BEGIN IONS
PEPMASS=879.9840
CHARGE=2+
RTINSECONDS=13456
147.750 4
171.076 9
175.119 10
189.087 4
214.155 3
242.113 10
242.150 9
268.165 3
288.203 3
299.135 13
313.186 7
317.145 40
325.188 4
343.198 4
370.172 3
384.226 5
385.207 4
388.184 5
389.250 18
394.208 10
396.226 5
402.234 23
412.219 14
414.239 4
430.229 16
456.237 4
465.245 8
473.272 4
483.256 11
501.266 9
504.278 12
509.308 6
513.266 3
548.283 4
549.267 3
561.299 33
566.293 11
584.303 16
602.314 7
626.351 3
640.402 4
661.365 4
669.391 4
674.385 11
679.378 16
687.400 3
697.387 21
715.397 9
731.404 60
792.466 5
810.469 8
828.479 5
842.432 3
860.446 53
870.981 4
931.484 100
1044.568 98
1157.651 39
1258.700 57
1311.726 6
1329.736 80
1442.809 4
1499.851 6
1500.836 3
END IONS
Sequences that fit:
1. STAGIATLLAEGLGDTIR (prob. 65%)
2. STAGIATLLAEGLGDTLR (prob. 35%)
Precursor neutral mass: 1757.953 Da
Marked peaks for the first candidate: 171.076 [b2-18], 175.119 [y1], 189.087 [b2], 242.113 [b3-18], 242.150 [internal-AGI], 288.203 [y2], 299.135 [b4-18], 313.186 [internal-AGIA], 317.145 [b4], 343.198 [internal-TAGI], 389.250 [y3], 402.234 [a5], 412.219 [b5-18], 430.229 [b5], 473.272 [a6], 483.256 [b6-18], 501.266 [b6], 504.278 [y4], 561.299 [y5], 584.303 [b7-18], 602.314 [b7], 674.385 [y6], 687.400 [a8], 697.387 [b8-18], 715.397 [b8], 731.404 [y7], 810.469 [b9-18], 828.479 [b9], 842.432 [y8-18], 860.446 [y8], 870.981 [precursor-18(2+)], 931.484 [y9], 1044.568 [y10], 1157.651 [y11], 1258.700 [y12], 1311.726 [y13-18], 1329.736 [y13], 1442.809 [y14], 1499.851 [y15]

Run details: Digest: trypsin. Run on Q Exactive, fragmented with HCD.